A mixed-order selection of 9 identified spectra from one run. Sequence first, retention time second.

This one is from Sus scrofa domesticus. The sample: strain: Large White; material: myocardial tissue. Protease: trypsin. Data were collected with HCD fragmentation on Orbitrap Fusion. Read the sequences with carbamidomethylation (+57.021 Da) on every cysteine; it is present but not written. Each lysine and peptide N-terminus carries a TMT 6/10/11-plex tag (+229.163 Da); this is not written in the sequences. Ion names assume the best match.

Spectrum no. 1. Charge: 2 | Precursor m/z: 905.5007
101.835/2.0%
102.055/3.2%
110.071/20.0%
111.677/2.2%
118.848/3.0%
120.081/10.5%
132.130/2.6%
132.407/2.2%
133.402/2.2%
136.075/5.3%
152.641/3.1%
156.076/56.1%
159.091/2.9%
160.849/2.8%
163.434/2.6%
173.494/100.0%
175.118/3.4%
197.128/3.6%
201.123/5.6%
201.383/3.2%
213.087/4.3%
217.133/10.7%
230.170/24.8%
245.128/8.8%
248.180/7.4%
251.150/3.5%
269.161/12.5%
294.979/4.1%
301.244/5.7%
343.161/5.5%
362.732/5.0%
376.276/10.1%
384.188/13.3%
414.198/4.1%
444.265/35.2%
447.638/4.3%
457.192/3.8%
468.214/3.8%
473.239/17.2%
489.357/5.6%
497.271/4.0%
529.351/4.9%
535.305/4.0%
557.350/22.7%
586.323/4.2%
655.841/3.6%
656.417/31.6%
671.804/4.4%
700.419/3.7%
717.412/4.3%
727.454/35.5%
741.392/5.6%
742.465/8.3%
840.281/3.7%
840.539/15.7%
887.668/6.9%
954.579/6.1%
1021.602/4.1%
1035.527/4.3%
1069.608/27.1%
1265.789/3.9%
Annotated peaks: H immonium = 110.071, F immonium = 120.081, y1+ = 156.076, internal DP = 213.087, internal PF-CO = 217.133, cleaved tag = 230.170, internal PF = 245.128, y2-H2O+ = 251.150, y2+ = 269.161, a1+ = 301.244, internal IND = 343.161, y3+ = 384.188, internal AIND = 414.198, b2+ = 444.265, internal DPFI = 473.239, y4+ = 497.271, a3+ = 529.351, b3+ = 557.350, internal PFIDL = 586.323, b4+ = 656.417, b5+ = 727.454, y6+ = 741.392, b6+ = 840.539, b7+ = 954.579, b8+ = 1069.608
ID: VDIVAINDPFIDLH
Certainty: 99%
Next best: nothing close
tR = 253.7 min

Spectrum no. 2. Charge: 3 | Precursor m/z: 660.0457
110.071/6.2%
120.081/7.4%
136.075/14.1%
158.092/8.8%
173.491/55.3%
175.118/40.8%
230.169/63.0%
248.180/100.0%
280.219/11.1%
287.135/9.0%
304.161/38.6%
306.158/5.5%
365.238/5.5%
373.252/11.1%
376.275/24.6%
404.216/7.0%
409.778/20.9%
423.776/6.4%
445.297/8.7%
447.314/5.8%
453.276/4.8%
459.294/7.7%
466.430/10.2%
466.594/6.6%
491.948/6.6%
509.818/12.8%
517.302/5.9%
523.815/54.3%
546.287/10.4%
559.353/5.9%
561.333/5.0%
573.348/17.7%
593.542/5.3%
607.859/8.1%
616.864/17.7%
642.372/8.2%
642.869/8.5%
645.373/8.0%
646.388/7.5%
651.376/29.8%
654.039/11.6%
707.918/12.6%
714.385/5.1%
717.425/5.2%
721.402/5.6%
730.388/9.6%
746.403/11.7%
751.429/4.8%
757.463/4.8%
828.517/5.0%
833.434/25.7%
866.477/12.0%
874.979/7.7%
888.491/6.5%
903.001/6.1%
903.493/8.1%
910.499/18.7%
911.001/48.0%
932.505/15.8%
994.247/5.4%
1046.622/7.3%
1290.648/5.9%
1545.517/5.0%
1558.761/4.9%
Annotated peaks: y1-NH3+ = 158.092, y1+ = 175.118, cleaved tag = 230.169, y2-NH3+ = 287.135, y2+ = 304.161, b3++ = 373.252, b4++ = 423.776, b5++ = 459.294, b6++ = 523.815, y4+ = 546.287, b7++ = 573.348, b8-H2O++ = 607.859, b8++ = 616.864, b9-H2O++ = 651.376, p-H2O+++ = 654.039, b10-H2O++ = 707.918, y6+ = 746.403, y7+ = 833.434, y8+ = 932.505, b6+ = 1046.622, y12+ = 1290.648
ID: KTGTAEVSSILEER
Certainty: 99%
Next best: nothing close
tR = 75.2 min

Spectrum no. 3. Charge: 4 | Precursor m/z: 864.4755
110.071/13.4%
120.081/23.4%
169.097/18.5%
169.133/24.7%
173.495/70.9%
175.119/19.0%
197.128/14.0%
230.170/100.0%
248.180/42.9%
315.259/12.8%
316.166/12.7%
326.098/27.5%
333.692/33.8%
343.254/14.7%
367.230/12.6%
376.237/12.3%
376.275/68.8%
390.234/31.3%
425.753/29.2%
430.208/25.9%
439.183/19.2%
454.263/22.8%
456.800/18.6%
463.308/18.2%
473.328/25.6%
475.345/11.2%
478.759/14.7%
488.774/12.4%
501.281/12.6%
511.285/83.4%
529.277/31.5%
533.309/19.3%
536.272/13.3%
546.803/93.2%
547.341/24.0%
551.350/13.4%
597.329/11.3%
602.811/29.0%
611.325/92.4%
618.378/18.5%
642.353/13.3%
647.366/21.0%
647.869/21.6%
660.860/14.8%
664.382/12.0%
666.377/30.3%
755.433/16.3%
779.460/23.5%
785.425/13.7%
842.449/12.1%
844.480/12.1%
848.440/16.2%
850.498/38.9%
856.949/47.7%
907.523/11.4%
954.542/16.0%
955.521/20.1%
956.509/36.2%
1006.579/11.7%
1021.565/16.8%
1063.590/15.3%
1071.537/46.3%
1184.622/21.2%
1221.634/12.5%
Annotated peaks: H immonium = 110.071, F immonium = 120.081, internal PA = 169.097, internal PV-CO = 169.133, internal PV = 197.128, cleaved tag = 230.170, internal PAF = 316.166, b4++ = 333.692, b1+ = 367.230, y1+ = 376.275, b5++ = 390.234, b6++ = 425.753, internal PAFN = 430.208, b7++ = 454.263, y8++ = 478.759, b8++ = 511.285, internal PAFNV = 529.277, y9++ = 536.272, b9++ = 546.803, y3+ = 547.341, b3+ = 551.350, b10-NH3++ = 602.811, b10++ = 611.325, y4+ = 618.378, y11++ = 642.353, b11++ = 660.860, b4+ = 666.377, y5+ = 755.433, b5+ = 779.460, y15-NH3++ = 848.440, b6+ = 850.498, y15++ = 856.949, b7+ = 907.523, y8+ = 956.509, b8+ = 1021.565, y9+ = 1071.537, y10+ = 1184.622, b10+ = 1221.634
ID: HIADLAGNAEVILPVPAFNVIN[+0.9840]GGSHAGNK
Certainty: 99%
Next best: nothing close
tR = 208.8 min

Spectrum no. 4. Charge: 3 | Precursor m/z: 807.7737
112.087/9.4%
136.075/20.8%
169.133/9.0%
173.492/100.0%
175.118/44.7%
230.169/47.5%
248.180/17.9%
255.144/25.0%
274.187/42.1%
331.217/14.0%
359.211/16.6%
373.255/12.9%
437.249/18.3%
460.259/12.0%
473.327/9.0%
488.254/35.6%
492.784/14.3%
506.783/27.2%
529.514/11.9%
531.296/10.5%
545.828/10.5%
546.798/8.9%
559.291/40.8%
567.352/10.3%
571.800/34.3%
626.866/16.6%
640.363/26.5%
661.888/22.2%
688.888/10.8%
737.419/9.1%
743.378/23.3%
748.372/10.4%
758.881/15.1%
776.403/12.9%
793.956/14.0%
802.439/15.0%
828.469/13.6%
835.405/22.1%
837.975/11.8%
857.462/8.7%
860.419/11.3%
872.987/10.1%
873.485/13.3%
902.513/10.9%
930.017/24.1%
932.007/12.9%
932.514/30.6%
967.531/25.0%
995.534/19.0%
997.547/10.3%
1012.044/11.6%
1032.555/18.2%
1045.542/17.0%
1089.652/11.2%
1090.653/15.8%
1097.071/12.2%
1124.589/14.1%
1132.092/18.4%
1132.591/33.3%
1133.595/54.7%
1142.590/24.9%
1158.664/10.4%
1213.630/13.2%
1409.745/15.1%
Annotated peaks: R-NH3 immonium = 112.087, Y immonium = 136.075, y1+ = 175.118, cleaved tag = 230.169, y2-NH3+ = 255.144, a1+ = 331.217, b1+ = 359.211, a2+ = 460.259, b2+ = 488.254, b7++ = 506.783, a3+ = 531.296, b8-NH3++ = 546.798, b3+ = 559.291, y11++ = 571.800, b10++ = 640.363, b11++ = 688.888, b12++ = 737.419, b5+ = 743.378, y7+ = 748.372, b13++ = 793.956, b14-H2O++ = 828.469, y8+ = 835.405, b15++ = 872.987, b15++ M+1 = 873.485, b17++ = 930.017, y18++ = 932.007, y19++ = 967.531, b7-NH3+ = 995.534, y10+ = 1045.542, y11-H2O+ = 1124.589, y11+ = 1142.590, y12+ = 1213.630, y14+ = 1409.745
ID: EEAPSLRPVAPPISAGGYQPR
Certainty: 99%
Next best: nothing close
tR = 93.3 min

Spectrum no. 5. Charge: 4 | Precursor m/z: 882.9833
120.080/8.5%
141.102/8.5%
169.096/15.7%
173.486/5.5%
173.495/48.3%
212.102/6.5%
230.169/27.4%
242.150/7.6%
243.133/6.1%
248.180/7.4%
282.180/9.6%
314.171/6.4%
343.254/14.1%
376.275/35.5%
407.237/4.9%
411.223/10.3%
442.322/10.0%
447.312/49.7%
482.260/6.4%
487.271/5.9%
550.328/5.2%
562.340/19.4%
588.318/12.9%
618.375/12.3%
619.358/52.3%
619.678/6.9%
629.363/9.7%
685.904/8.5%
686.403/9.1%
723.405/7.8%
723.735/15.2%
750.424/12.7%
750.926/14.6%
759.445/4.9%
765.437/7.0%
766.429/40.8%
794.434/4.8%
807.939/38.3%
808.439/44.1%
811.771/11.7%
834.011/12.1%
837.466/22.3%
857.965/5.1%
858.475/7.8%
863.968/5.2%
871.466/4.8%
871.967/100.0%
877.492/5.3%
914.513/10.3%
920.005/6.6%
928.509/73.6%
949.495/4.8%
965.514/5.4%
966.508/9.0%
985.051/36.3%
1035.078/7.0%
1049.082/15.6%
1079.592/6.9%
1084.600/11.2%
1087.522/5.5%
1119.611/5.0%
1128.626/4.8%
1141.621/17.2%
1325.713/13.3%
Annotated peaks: F immonium = 120.080, internal PA-CO = 141.102, internal PA = 169.096, internal NP = 212.102, cleaved tag = 230.169, internal QI = 242.150, internal LE = 243.133, internal PAL = 282.180, internal ALE = 314.171, y1+ = 376.275, internal PALE = 411.223, y2+ = 447.312, internal PALEA = 482.260, b2+ = 487.271, b6++ = 550.328, y3+ = 562.340, b3+ = 588.318, y4+ = 619.358, b8++ = 629.363, b9++ = 685.904, b9++ M+1 = 686.403, b10++ = 750.424, b10++ M+1 = 750.926, y5+ = 766.429, b11++ = 807.939, b11++ M+1 = 808.439, y6+ = 837.466, b12++ = 871.967, b13-NH3++ = 920.005, b13++ = 928.509, y7+ = 966.508, b14++ = 985.051, b15++ = 1049.082, y8+ = 1079.592, b16++ = 1084.600, b17++ = 1141.621
ID: EQTPGKGTLEDQIIQANPALEAFGN[+0.9840]AK
Certainty: 99%
Next best: nothing close
tR = 195.0 min

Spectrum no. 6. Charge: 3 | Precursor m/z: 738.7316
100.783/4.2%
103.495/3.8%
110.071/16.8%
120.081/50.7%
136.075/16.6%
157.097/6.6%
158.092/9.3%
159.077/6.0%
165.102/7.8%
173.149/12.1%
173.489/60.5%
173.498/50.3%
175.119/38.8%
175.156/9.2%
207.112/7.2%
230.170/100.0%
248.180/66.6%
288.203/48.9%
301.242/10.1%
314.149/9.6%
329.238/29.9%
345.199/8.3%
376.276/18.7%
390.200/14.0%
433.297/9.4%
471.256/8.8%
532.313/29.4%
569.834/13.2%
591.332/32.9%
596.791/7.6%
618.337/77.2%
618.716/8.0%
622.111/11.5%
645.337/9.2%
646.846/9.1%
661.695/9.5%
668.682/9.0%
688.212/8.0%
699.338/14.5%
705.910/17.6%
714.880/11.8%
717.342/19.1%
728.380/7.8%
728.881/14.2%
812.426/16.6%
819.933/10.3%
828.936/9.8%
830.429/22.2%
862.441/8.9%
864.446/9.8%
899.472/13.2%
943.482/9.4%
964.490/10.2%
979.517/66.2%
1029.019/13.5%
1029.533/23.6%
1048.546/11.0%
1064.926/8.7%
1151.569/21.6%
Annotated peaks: F immonium = 120.081, Y immonium = 136.075, y1-NH3+ = 158.092, internal SA = 159.077, y1+ = 175.119, cleaved tag = 230.170, y2+ = 288.203, a1+ = 301.242, b1+ = 329.238, y4-NH3+ = 471.256, b5++ = 532.313, b3+ = 591.332, b7++ = 618.337, internal DKDG = 645.337, b8++ = 646.846, b9++ = 728.380, y13++ = 812.426, b13++ = 899.472, y15++ = 943.482, y9+ = 979.517, y11+ = 1151.569
ID: VFDKDGN[+0.9840]GYISAAELR
Certainty: 98%
Next best: nothing close
tR = 130.8 min

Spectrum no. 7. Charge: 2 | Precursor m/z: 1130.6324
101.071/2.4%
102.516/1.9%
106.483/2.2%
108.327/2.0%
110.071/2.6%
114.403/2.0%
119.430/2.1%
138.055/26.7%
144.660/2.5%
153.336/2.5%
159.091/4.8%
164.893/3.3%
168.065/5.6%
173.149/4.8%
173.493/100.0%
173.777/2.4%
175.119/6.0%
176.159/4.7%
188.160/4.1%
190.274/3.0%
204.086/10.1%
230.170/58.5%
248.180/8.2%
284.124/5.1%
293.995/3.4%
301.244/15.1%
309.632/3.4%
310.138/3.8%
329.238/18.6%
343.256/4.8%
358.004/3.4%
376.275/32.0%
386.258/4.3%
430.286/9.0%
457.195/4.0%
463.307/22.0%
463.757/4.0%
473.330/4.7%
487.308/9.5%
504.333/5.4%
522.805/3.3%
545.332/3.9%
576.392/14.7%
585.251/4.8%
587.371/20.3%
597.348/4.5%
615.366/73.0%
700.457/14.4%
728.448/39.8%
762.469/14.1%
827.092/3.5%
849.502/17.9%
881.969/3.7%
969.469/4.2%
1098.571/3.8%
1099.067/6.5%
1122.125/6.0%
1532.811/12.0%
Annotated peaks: Q immonium = 101.071, W immonium = 159.091, cleaved tag = 230.170, a1+ = 301.244, b1+ = 329.238, y1+ = 376.275, b2+ = 430.286, internal PTEE = 457.195, y2+ = 463.307, b3+ = 487.308, y3+ = 576.392, internal PTEEQ = 585.251, a4+ = 587.371, b4+ = 615.366, a5+ = 700.457, b5+ = 728.448, y4+ = 762.469, y5+ = 849.502, p-NH3++ = 1122.125, y11+ = 1532.811
ID: VTGQIPTEEQVSWLSK
Certainty: 99%
Next best: nothing close
tR = 165.6 min

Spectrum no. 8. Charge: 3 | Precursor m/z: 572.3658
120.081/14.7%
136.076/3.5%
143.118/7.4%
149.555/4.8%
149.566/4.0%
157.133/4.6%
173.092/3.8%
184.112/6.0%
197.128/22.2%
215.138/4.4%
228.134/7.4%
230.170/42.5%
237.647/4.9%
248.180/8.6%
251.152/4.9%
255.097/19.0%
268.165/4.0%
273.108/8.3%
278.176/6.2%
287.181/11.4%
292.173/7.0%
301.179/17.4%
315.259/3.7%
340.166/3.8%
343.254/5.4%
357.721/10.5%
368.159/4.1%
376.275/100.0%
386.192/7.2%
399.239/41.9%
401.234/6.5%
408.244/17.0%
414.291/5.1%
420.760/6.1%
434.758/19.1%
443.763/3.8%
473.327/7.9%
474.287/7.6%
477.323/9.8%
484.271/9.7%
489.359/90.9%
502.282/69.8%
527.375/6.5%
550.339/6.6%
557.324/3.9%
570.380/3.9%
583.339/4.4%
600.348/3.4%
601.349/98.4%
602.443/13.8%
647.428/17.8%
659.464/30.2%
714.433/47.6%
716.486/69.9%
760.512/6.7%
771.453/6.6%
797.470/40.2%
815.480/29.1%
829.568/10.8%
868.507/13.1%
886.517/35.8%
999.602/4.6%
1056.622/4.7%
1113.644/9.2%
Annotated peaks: internal TA = 173.092, internal LT-H2O = 197.128, internal LT = 215.138, internal LGG = 228.134, cleaved tag = 230.170, y1+ = 376.275, b2+ = 401.234, a3+ = 474.287, b3-H2O+ = 484.271, y2+ = 489.359, b3+ = 502.282, b4-H2O+ = 583.339, b4+ = 601.349, y3+ = 602.443, y4+ = 659.464, b5+ = 714.433, y5+ = 716.486, b6-H2O+ = 797.470, b6+ = 815.480, y6+ = 829.568, b7-H2O+ = 868.507, b7+ = 886.517, b8+ = 999.602, b9+ = 1056.622, b10+ = 1113.644
ID: GNTVLTALGGILK
Certainty: 99%
Next best: nothing close
tR = 212.6 min

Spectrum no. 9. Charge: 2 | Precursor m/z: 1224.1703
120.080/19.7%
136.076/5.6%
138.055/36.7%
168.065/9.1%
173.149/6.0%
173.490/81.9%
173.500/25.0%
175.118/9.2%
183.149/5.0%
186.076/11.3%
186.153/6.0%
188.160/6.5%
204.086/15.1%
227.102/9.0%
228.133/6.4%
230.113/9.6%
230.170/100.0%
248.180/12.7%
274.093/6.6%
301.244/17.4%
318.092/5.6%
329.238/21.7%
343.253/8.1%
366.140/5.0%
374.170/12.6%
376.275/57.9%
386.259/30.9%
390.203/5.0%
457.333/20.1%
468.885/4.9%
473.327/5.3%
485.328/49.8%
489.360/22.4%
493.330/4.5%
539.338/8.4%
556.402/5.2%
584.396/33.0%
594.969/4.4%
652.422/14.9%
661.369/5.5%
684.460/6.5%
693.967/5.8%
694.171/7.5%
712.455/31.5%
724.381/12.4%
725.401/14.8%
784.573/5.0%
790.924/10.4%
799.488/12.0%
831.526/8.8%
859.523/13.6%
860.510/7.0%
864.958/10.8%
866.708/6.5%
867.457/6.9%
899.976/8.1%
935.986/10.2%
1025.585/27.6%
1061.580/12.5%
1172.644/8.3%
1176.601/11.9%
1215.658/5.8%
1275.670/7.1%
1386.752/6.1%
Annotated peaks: F immonium = 120.080, Y immonium = 136.076, internal PE = 227.102, internal VQ = 228.133, cleaved tag = 230.170, a1+ = 301.244, internal SN[+0.9840]D = 318.092, b1+ = 329.238, internal FPE = 374.170, y1+ = 376.275, b2+ = 386.259, a3+ = 457.333, b3+ = 485.328, y2+ = 489.360, a4+ = 556.402, b4+ = 584.396, y3+ = 652.422, a5+ = 684.460, b5+ = 712.455, y4+ = 799.488, a6+ = 831.526, b6+ = 859.523, y6+ = 1025.585, b8+ = 1061.580, y7+ = 1172.644, b9+ = 1176.601, p-NH3++ = 1215.658, b10+ = 1275.670, y9+ = 1386.752
ID: VGVVQFSN[+0.9840]DVFPEFYLK
Certainty: 98%
Next best: nothing close
tR = 280.7 min